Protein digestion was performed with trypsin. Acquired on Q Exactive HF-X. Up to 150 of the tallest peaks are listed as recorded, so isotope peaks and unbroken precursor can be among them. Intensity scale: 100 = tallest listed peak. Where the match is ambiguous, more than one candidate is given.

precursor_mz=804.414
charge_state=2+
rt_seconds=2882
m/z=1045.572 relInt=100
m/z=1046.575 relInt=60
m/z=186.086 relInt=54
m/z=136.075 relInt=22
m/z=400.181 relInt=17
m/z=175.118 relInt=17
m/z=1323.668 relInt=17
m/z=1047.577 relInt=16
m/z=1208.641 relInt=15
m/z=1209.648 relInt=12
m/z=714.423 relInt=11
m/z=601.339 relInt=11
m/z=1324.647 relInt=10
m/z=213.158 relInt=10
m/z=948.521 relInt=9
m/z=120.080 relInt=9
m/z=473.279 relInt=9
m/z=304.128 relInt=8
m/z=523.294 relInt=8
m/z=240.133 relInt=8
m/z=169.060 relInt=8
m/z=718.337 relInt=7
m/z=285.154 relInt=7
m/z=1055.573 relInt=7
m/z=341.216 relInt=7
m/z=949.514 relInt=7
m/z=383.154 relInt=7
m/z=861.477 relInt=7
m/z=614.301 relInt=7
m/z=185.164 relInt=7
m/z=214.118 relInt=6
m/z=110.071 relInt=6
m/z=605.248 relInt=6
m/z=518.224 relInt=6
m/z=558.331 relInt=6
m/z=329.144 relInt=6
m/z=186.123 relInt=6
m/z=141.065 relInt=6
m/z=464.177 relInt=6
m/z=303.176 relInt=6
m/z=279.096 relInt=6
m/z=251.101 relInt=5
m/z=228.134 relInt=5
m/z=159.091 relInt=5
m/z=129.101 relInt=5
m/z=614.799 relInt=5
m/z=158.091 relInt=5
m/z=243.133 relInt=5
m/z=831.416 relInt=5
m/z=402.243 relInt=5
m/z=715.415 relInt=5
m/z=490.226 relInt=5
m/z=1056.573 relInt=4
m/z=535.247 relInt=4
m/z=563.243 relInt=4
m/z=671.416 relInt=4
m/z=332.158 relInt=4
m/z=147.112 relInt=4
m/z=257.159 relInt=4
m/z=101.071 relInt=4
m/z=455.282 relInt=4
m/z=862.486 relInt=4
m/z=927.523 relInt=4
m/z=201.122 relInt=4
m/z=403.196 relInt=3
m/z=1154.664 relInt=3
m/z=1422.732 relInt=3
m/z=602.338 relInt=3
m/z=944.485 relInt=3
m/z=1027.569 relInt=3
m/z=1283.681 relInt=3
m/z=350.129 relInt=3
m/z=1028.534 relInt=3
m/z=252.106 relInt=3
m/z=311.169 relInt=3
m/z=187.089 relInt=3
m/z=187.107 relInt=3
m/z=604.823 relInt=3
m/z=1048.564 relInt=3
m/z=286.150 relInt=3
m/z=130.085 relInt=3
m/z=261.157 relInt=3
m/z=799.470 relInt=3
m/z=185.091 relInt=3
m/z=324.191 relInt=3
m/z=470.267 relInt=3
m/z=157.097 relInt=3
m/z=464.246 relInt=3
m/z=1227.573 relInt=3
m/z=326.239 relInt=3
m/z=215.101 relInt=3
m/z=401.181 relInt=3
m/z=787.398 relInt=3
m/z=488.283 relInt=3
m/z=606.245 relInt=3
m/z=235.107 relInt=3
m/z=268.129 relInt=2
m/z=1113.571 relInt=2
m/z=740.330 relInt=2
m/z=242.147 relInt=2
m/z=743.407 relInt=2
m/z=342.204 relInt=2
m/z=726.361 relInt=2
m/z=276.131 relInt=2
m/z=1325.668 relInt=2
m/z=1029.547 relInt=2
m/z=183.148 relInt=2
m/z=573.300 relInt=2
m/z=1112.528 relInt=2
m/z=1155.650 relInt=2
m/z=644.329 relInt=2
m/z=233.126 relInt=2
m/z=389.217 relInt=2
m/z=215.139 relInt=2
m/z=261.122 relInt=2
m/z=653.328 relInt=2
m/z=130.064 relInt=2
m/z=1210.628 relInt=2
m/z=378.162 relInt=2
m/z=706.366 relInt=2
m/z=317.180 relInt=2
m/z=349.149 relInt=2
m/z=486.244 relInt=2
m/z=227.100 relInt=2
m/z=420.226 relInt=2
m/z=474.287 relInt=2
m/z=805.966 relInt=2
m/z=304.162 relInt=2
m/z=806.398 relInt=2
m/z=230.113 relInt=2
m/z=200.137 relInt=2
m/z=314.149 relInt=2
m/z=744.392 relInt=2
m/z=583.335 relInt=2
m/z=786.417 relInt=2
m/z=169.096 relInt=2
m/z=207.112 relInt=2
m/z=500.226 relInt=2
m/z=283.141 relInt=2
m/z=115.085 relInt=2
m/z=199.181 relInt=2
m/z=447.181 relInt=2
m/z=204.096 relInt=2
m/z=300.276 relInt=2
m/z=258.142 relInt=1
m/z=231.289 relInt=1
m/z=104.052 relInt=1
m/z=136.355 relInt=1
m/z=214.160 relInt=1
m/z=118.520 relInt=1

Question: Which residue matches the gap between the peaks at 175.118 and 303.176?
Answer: A gap of 128.058 fits glutamine (Q), residue mass 128.059.

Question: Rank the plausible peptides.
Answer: ANVDYPSFLQAVQR - very strong

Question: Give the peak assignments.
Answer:
| m/z | ion |
|---|---|
| 101.07 | immonium Q |
| 120.08 | immonium F |
| 136.08 | immonium Y |
| 157.10 | int PS-CO |
| 158.09 | a2 |
| 169.06 | b2-NH3 |
| 175.12 | y1 |
| 185.09 | int PS |
| 186.09 | b2 |
| 186.12 | int NV-CO |
| 187.09 | b2 iso1 |
| 187.11 | int VD-CO |
| 200.14 | int VQ-CO |
| 207.11 | int SF-CO |
| 214.12 | int NV |
| 215.10 | int VD |
| 228.13 | int VQ |
| 233.13 | int YP-CO |
| 235.11 | int SF |
| 242.15 | int LQ |
| 251.10 | int DY-CO |
| 257.16 | a3 |
| 261.12 | int YP |
| 261.16 | int FL |
| 268.13 | b3-NH3 |
| 279.10 | int DY |
| 285.15 | b3 |
| 286.15 | y2-NH3 |
| 303.18 | y2 |
| 314.15 | int PSF-H2O |
| 329.14 | int NVD |
| 332.16 | int PSF |
| 378.16 | int VDY |
| 383.15 | b4-NH3 |
| 389.22 | int FLQ |
| 400.18 | b4 |
| 401.18 | b4 iso1 |
| 402.24 | y3 |
| 473.28 | y4 |
| 474.29 | y4 iso1 |
| 523.29 | y9²⁺ |
| 535.25 | a5 |
| 563.24 | b5 |
| 573.30 | int PSFLQ |
| 601.34 | y5 |
| 602.34 | y5 iso1 |
| 604.82 | y10²⁺ |
| 653.33 | y11-H2O²⁺ |
| 714.42 | y6 |
| 948.52 | y8 |
| 1027.57 | y9-H2O |
| 1045.57 | y9 |
| 1046.58 | y9 iso1 |
| 1047.58 | y9 iso2 |
| 1208.64 | y10 |
| 1209.65 | y10 iso1 |
| 1323.67 | y11 |
| 1422.73 | y12 |